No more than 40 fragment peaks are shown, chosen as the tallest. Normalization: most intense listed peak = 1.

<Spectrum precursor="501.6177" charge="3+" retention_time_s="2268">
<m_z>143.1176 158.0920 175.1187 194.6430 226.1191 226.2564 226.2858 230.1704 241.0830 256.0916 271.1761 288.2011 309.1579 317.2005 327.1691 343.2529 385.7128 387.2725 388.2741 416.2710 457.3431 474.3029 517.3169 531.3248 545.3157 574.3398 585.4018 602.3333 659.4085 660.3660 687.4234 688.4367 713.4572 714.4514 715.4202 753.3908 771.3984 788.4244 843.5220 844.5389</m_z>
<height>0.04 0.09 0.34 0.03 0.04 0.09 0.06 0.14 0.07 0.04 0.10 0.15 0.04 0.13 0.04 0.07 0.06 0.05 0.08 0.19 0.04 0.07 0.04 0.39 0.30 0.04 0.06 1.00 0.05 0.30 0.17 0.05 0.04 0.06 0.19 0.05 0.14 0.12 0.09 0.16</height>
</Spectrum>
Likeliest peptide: [+229.1629]-SVEGLQEGSVLR [firm]
Molecular formula: C61[13C]4H112N17[15N]O22 | Theoretical neutral mass: 1501.8303 Da | Mass error: +0.6 ppm | Share of listed intensity explained: 79% | Bond coverage: 11 of 11 | Source protein: Clustered mitochondria protein homolog (CLUH, O75153) | Residues: 106-117 | Species: Homo sapiens | Stretches of unproven order: none
Ion assignments: 602.3333 is b4, 531.3248 is y5, 175.1187 is y1, 545.3157 is b3, 660.3660 is y6, 416.2710 is b2, 715.4202 is b5, 687.4234 is a5, 288.2011 is y2, 230.1704 is whole tag, 771.3984 is y7-NH3, 317.2005 is b1, 788.4244 is y7, 271.1761 is y2-NH3, 158.0920 is y1-NH3, 388.2741 is a2, 474.3029 is y4, 385.7128 is y7-H2O++, 387.2725 is y3, 517.3169 is a3, 574.3398 is a4

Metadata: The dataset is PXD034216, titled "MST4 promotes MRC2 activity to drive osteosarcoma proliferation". The sample material stems from Homo sapiens. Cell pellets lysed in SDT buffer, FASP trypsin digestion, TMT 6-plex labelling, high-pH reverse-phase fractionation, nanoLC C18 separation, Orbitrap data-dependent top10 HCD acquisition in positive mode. Recorded for this sample: strain: SaOS-2; material: osteosarcoma cells; tmt mix: MST4 overexpression and empty vector control, three replicates each. Protease used: trypsin. The instrument was Orbitrap Fusion, and the fragmentation method was HCD.